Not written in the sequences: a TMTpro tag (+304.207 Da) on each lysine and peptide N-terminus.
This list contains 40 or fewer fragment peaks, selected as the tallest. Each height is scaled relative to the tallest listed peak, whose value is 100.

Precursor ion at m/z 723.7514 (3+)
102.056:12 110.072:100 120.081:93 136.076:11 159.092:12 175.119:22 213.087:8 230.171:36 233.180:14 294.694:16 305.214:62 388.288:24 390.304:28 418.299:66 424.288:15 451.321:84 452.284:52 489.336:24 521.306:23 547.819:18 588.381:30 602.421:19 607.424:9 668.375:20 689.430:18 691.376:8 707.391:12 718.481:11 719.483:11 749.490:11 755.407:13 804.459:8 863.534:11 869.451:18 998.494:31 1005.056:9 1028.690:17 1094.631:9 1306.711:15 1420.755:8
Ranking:
1) LALFNPDVSWDRK, probability 0.99
Modifications: only the fixed ones | Formula: C88[13C]14H159N21[15N]4O26 | Monoisotopic mass: 2168.2239 Da | Explained intensity: 47% | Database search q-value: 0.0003 | Protein: Cytochrome c oxidase subunit NDUFA4 (Ndufa4, Q62425) | Protein positions: 36-48 | Organism: Mus musculus | Observed mass: 2168.232 Da
Fragment matches: [(451.321, "y1+"), (607.424, "y2+"), (1094.631, "y6+"), (547.819, "y6++"), (1306.711, "y8+"), (1420.755, "y9+"), (418.299, "b1+"), (489.336, "b2+"), (602.421, "b3+"), (749.490, "b4+"), (863.534, "b5+"), (390.304, "a1+"), (213.087, "int PD"), (120.081, "Imm-F"), (159.092, "Imm-W"), (305.214, "cleaved tag")]

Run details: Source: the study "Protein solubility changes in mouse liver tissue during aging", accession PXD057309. Organism of origin: Mus musculus. Recorded for this sample: run type: fraction series; material: liver; fraction: 15. For digestion, trypsin was used. The fragmentation method was HCD, and the measurements were made on Orbitrap Exploris 480.